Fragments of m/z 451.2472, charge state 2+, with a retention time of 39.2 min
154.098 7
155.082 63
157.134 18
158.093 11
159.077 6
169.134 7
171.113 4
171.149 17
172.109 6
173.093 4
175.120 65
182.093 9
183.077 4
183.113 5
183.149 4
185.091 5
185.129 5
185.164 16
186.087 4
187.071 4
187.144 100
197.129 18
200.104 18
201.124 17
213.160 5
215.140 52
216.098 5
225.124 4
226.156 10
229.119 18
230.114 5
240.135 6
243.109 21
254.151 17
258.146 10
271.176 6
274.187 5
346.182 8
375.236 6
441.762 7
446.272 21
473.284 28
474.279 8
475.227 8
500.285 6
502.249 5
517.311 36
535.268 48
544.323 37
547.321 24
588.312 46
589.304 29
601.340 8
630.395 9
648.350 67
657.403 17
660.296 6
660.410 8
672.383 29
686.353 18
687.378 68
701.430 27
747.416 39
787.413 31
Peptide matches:
  GPVIC[+57.0215]TVR [99%]
Mods: carbamidomethylation on C5
Chemical formula: C38H68N12O11S
Theoretical neutral mass: 900.4851 Da
Share of listed intensity explained: 27%
Neutral mass: 900.480 Da
Stretches of unproven order: G1-P2
Peak labels:
154.098 7 n/a
155.082 63 b2
157.134 18 n/a
158.093 11 y1-NH3
159.077 6 n/a
169.134 7 n/a
171.113 4 n/a
171.149 17 n/a
172.109 6 n/a
173.093 4 n/a
175.120 65 y1
182.093 9 n/a
183.077 4 n/a
183.113 5 n/a
183.149 4 n/a
185.091 5 n/a
185.129 5 n/a
185.164 16 n/a
186.087 4 n/a
187.071 4 n/a
187.144 100 n/a
197.129 18 n/a
200.104 18 n/a
201.124 17 n/a
213.160 5 n/a
215.140 52 n/a
216.098 5 n/a
225.124 4 n/a
226.156 10 a3
229.119 18 n/a
230.114 5 n/a
240.135 6 n/a
243.109 21 n/a
254.151 17 b3
258.146 10 n/a
271.176 6 n/a
274.187 5 y2
346.182 8 n/a
375.236 6 y3
441.762 7 n/a
446.272 21 n/a
473.284 28 n/a
474.279 8 n/a
475.227 8 n/a
500.285 6 n/a
502.249 5 n/a
517.311 36 n/a
535.268 48 y4
544.323 37 n/a
547.321 24 n/a
588.312 46 n/a
589.304 29 n/a
601.340 8 n/a
630.395 9 n/a
648.350 67 y5
657.403 17 n/a
660.296 6 n/a
660.410 8 n/a
672.383 29 n/a
686.353 18 n/a
687.378 68 n/a
701.430 27 n/a
747.416 39 y6
787.413 31 n/a

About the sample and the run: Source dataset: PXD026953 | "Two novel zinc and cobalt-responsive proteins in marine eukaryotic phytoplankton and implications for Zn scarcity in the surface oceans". The study asks how marine diatoms respond at the proteome level to scarce zinc and cobalt, and identifies two Zn/Co responsive proteins (ZCRP-A and ZCRP-B). In this dataset, Thalassiosira pseudonana cultures grown with added zinc (no cobalt) or with a range of added cobalt (no zinc) were analysed by label-free global proteomics. Experimental condition: organism: Thalassiosira pseudonana; strain: CCMP1335; material: whole cells; treatment: cobalt added (no zinc); time: log phase; medium: EDTA-buffered trace metal seawater medium. Digestion was done with trypsin. Measured on Q Exactive.